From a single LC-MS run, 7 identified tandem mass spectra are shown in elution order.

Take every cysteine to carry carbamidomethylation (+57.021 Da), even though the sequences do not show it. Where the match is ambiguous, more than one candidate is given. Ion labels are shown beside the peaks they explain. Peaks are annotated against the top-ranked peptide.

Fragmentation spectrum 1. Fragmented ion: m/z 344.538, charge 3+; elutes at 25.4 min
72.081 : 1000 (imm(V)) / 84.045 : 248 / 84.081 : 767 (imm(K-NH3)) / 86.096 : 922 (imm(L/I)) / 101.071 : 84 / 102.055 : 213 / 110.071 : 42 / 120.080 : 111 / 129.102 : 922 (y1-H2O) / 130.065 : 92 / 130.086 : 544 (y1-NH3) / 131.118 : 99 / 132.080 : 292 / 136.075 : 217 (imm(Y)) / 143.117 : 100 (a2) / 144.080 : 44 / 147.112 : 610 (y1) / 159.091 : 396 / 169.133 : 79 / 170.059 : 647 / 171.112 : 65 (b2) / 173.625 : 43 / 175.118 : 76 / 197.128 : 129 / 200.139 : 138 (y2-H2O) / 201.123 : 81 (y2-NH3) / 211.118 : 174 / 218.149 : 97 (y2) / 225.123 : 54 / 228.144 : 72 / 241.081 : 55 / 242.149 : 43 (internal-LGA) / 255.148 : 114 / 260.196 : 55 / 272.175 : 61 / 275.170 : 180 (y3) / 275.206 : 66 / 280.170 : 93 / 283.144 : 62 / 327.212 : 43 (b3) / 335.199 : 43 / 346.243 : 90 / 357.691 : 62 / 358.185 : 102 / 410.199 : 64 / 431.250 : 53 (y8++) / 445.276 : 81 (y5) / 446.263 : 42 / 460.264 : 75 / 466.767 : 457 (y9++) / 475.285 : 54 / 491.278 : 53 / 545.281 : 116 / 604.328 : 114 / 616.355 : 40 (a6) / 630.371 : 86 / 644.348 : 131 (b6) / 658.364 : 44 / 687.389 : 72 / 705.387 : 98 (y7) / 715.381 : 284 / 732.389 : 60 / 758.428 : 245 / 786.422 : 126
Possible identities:
1) VARPYGLGAK (prob. 0.99)
Modifications: none
Formula: C47H78N14O12
Matched intensity: 56%
Measured neutral mass: 1030.592 Da
Probably mixed in: WLQEEAKK/3 at m/z 344.52, with y2 275.206, y3 346.243, y4 475.285, y5 604.328, y6 732.389

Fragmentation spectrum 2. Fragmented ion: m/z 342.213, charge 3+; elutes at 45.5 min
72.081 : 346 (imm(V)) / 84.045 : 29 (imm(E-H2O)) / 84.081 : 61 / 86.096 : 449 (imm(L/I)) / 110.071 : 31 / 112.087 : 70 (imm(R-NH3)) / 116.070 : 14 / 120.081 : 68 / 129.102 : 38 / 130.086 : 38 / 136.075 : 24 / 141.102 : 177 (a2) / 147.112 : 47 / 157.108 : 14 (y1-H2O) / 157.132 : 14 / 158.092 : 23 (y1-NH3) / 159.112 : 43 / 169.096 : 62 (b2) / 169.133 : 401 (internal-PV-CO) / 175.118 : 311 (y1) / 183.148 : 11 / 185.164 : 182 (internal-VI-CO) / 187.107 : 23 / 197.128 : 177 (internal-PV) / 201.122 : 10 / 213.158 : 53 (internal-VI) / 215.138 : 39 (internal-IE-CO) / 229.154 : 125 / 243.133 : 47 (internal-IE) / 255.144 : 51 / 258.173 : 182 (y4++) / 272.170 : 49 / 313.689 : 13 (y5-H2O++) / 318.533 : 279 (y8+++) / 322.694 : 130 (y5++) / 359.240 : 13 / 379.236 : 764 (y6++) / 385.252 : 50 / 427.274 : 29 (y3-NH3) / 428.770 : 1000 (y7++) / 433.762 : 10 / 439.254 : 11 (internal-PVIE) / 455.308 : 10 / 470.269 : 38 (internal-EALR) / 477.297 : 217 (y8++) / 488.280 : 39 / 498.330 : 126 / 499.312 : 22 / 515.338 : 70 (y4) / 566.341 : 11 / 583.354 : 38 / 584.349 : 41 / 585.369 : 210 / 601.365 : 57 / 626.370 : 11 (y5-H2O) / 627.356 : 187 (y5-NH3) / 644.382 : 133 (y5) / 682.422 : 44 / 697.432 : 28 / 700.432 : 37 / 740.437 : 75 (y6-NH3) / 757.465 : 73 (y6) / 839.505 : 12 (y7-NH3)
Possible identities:
1) APVIEALRR (prob. 0.99)
Modifications: none
Formula: C45H81N15O12
Matched intensity: 80%
Measured neutral mass: 1023.617 Da

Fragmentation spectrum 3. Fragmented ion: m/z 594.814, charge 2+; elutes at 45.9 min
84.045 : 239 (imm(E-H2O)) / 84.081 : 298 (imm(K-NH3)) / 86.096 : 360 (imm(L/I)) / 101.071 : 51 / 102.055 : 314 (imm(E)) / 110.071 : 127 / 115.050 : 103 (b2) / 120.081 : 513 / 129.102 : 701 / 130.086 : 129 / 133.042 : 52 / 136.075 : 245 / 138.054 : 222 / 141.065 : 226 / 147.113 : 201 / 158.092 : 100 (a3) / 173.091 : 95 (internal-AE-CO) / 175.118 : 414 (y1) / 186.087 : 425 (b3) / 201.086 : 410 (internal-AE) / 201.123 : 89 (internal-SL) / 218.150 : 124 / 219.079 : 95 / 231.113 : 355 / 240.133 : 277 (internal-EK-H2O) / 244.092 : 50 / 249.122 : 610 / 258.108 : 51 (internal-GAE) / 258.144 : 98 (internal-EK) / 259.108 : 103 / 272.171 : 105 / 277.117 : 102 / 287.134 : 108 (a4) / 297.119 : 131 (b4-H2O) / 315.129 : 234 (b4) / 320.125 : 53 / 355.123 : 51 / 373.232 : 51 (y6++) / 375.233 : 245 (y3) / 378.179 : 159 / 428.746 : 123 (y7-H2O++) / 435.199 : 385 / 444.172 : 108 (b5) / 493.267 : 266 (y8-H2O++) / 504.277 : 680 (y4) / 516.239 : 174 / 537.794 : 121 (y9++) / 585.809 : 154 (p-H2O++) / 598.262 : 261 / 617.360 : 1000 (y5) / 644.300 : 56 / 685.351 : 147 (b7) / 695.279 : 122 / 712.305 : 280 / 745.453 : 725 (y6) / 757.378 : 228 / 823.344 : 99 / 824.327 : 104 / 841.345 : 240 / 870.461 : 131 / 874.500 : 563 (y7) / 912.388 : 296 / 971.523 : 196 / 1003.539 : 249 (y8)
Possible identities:
1) GGAEEKIESLR (prob. 0.99)
Modifications: none
Formula: C49H85N15O19
Matched intensity: 54%
Measured neutral mass: 1187.613 Da
Probably mixed in: EFAENYGCAK/2 at m/z 594.75, with y1 147.113, y2 218.150, b2 277.117, y3 378.179, y4 435.199, y5 598.262, y6 712.305, y7 841.345, y8 912.388

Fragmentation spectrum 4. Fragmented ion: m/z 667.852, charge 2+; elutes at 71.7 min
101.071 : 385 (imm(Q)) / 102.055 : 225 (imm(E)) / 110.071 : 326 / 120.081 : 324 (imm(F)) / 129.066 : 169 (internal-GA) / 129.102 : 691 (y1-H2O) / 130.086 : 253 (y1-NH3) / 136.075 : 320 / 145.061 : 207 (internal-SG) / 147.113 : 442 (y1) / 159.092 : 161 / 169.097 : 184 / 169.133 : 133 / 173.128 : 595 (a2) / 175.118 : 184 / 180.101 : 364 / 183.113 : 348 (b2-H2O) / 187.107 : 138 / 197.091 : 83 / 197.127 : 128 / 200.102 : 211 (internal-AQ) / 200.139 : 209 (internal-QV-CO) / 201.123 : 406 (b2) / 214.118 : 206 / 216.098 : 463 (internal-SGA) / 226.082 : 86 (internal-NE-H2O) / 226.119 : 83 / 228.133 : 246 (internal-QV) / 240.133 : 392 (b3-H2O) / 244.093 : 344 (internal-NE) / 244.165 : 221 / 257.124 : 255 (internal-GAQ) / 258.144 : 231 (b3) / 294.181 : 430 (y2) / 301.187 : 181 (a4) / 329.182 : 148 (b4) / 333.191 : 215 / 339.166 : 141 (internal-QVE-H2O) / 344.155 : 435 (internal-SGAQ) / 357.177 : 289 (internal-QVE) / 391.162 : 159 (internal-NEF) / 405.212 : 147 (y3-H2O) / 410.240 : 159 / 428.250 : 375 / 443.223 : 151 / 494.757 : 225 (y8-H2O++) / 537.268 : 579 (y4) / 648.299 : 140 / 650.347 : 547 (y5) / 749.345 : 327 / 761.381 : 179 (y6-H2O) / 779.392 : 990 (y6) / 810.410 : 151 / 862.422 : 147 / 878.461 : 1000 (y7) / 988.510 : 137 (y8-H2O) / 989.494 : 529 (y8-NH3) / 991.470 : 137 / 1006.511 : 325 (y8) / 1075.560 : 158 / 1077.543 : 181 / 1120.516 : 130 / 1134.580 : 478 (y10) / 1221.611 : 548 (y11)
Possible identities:
1) ISGAQVEINEFK (prob. 0.99)
Modifications: none
Formula: C59H95N15O20
Matched intensity: 74%
Measured neutral mass: 1333.689 Da

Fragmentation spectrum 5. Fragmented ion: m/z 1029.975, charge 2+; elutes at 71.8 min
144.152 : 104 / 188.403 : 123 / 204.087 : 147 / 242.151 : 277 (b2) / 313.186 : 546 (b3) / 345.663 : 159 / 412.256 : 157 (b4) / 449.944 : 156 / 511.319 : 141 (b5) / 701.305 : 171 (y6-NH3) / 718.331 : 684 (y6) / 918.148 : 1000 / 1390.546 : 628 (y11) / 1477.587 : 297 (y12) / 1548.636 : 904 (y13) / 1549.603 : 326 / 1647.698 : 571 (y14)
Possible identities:
1) IQAVVASYCYGEPTCGQR (prob. 0.90)
Modifications: only the fixed ones
Formula: C87H135N25O29S2
Matched intensity: 68%
Measured neutral mass: 2057.935 Da

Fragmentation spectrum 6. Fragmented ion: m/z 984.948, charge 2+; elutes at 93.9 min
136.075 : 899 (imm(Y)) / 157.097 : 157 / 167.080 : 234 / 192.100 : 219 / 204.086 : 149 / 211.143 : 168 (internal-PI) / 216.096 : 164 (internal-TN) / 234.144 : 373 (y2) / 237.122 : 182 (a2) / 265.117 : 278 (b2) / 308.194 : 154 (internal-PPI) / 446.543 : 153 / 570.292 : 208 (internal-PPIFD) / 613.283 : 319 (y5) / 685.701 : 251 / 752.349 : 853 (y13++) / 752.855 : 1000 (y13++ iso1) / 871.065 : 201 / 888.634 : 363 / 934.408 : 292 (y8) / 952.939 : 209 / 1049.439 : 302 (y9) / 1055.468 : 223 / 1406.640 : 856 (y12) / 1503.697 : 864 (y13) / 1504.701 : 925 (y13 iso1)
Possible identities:
1) YTNSPPIFDSYAYTDSK (prob. 0.90)
Modifications: none
Formula: C90H125N19O31
Matched intensity: 78%
Measured neutral mass: 1967.881 Da

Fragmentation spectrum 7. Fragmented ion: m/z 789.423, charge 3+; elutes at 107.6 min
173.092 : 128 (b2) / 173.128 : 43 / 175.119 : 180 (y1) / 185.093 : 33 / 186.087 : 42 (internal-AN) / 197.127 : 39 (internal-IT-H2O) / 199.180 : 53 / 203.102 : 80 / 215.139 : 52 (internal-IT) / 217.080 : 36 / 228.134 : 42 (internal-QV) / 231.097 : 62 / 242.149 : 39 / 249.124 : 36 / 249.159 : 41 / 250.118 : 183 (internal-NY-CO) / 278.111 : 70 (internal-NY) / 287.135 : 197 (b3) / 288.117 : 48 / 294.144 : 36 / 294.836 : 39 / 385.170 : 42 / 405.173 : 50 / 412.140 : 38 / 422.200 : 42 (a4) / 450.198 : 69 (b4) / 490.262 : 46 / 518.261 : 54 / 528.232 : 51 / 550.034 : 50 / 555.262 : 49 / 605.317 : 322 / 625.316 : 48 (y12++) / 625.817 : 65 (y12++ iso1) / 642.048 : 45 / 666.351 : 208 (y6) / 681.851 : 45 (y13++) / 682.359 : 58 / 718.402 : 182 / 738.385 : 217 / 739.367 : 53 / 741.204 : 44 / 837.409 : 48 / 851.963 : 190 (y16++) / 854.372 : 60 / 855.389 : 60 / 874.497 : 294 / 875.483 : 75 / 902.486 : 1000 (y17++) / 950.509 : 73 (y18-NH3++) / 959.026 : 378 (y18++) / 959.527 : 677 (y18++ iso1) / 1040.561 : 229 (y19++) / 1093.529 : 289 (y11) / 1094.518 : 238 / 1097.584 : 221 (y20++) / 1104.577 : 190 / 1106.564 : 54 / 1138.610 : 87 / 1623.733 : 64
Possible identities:
1) TANYITQVLLRPGASDVTGSFR (prob. 0.90)
Modifications: none
Formula: C104H168N30O33
Matched intensity: 60%
Measured neutral mass: 2365.247 Da

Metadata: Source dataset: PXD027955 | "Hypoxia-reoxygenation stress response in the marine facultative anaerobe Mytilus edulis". The sample originates from Mytilus edulis. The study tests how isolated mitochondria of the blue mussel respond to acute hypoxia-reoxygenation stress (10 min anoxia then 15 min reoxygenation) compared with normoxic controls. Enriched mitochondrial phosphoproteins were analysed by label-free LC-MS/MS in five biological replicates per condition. Experimental condition: material: digestive gland mitochondria; extract: phosphoprotein enrichment; treatment: normoxic control. Enzymatic digestion was performed using trypsin. Instrument used: Q Exactive.